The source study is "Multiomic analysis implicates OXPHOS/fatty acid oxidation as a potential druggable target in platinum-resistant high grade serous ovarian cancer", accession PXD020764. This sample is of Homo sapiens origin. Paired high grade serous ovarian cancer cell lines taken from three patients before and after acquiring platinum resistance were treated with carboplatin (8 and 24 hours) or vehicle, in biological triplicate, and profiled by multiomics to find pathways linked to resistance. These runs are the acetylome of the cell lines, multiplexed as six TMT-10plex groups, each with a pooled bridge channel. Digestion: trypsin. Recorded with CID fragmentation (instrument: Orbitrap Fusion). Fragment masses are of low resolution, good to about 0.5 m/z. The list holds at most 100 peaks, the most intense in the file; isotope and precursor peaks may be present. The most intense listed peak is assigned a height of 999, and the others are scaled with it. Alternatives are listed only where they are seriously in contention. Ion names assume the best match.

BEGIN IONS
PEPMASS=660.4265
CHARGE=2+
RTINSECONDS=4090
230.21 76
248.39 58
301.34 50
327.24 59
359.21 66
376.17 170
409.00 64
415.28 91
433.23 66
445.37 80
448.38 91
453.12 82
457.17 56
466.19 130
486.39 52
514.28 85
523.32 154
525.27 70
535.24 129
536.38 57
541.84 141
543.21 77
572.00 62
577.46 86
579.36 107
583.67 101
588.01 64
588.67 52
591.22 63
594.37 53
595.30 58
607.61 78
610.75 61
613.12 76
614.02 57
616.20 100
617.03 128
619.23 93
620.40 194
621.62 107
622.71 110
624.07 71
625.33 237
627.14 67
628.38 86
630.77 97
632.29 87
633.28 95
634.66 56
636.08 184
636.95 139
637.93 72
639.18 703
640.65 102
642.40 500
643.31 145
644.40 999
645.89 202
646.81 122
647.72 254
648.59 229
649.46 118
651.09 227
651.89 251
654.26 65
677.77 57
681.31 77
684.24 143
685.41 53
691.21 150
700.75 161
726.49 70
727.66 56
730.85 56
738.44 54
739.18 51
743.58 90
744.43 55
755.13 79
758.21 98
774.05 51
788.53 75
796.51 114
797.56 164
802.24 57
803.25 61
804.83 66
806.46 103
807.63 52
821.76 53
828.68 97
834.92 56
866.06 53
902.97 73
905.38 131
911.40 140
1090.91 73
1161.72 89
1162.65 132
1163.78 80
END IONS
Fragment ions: y1 +K(tmt) 376.17; y2 +F 523.32; y3 +I 636.08; y4 +K(ac) 806.46; y5 +V 905.38; b2 +(tmt)-AN 415.28; b3 +V 514.28; b4 +K(ac) 684.24; b5 +I 797.56; y1-NH3 359.21; y3-NH3 619.23; b4 13C 685.41; y4 13C 807.63
Rank 1: (tmt)-ANVK(ac)IFK(tmt)
P(correct): 90%
Chemical formula: C57[13C]8H108N12[15N]2O14 | Precursor error: +0.4 ppm | Share of listed intensity explained: 13% | Bonds covered: 5 of 6 | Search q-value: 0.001 | Species: Homo sapiens | Observed mass: 1318.838 Da | Residues whose order the peaks leave open: A1-N2